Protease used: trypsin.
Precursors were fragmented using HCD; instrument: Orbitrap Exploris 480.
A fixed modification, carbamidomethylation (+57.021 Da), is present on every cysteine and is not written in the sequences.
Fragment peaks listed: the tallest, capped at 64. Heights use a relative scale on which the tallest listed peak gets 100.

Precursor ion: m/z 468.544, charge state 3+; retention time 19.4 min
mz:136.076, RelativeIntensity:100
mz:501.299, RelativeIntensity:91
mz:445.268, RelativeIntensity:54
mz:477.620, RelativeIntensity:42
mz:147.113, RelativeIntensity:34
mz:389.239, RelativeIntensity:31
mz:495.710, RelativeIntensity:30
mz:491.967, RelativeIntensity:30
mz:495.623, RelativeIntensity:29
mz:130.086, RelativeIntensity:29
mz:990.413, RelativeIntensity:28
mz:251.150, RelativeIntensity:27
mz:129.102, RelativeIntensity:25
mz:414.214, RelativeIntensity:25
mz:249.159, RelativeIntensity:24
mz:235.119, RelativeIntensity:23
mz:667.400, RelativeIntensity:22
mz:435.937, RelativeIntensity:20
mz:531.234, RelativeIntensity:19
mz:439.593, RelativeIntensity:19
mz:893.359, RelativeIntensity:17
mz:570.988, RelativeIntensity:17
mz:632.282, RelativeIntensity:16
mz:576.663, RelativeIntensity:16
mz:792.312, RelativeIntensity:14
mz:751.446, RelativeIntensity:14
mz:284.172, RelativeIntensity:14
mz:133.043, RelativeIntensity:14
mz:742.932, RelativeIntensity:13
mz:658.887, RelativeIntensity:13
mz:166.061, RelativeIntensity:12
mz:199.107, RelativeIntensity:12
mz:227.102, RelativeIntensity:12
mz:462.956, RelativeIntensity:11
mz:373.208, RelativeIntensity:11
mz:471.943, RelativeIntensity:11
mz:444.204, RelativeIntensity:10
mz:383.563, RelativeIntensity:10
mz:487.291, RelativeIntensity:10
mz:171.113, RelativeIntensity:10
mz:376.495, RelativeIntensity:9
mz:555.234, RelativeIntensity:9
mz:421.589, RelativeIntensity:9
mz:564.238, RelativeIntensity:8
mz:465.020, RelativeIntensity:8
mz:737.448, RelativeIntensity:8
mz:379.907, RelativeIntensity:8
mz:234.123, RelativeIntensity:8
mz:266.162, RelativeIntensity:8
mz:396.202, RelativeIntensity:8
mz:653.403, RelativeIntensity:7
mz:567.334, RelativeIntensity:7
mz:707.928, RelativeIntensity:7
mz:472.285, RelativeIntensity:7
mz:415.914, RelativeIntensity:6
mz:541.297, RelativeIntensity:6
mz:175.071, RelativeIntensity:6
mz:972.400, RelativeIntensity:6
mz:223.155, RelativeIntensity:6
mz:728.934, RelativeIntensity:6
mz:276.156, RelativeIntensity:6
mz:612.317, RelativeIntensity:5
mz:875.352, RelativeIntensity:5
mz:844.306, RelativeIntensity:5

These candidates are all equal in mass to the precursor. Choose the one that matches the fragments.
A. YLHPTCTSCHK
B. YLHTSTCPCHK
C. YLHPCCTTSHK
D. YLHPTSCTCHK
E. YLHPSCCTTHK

A

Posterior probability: 99%
Ion assignments:
  129.10 y1-H2O
  130.09 y1-NH3
  133.04 Imm-C(cam)
  136.08 Imm-Y
  147.11 y1
  249.16 a2
  266.16 y2-H2O
  284.17 y2
  376.50 y9³⁺
  396.20 b3-H2O
  414.21 b3
  444.20 y3
  495.71 y8²⁺
  531.23 y4
  555.23 y9-H2O²⁺
  564.24 y9²⁺
  612.32 b5
  632.28 y5
  792.31 y6
  875.35 y7-H2O
  893.36 y7
  972.40 y8-H2O
  990.41 y8